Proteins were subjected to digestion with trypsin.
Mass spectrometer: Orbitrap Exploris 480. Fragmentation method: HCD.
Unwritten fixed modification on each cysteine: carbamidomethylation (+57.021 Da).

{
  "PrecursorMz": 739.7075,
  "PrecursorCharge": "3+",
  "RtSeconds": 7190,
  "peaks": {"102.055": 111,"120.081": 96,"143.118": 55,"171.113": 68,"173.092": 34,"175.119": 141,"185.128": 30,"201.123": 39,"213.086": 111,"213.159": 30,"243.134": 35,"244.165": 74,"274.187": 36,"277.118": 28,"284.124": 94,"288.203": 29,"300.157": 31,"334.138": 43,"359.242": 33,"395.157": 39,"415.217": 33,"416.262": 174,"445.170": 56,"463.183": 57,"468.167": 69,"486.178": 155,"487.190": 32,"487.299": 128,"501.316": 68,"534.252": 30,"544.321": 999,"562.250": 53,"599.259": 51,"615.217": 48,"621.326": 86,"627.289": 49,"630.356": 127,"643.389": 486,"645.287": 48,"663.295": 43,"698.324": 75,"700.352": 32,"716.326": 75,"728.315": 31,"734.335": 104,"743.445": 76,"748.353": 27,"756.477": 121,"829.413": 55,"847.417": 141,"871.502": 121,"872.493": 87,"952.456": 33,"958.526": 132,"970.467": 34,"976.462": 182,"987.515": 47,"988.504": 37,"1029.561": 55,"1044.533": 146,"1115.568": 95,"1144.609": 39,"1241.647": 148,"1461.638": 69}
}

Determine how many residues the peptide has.
A total of 22 residues.

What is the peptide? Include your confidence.
EGFEVTALEPDASDLVGAGAIR, almost certain

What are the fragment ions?
175.119 = y1, 288.203 = y2, 359.242 = y3, 416.262 = y4, 487.299 = y5, 544.321 = y6, 643.389 = y7, 756.477 = y8, 871.502 = y9, 958.526 = y10, 1029.561 = y11, 1241.647 = y13, 621.326 = y13++, 1044.533 = y21++, 334.138 = b3, 463.183 = b4, 562.250 = b5, 663.295 = b6, 734.335 = b7, 847.417 = b8, 976.462 = b9, 1461.638 = b14, 445.170 = b4-H2O, 645.287 = b6-H2O, 716.326 = b7-H2O, 829.413 = b8-H2O, 102.055 = a1, 534.252 = a5, 173.092 = int(TA), 185.128 = int(AL), 201.123 = int(VT), 213.086 = int(PD), 213.159 = int(LV), 243.134 = int(LE), 277.118 = int(FE), 284.124 = int(PDA), 415.217 = int(TALE), 120.081 = imm(F)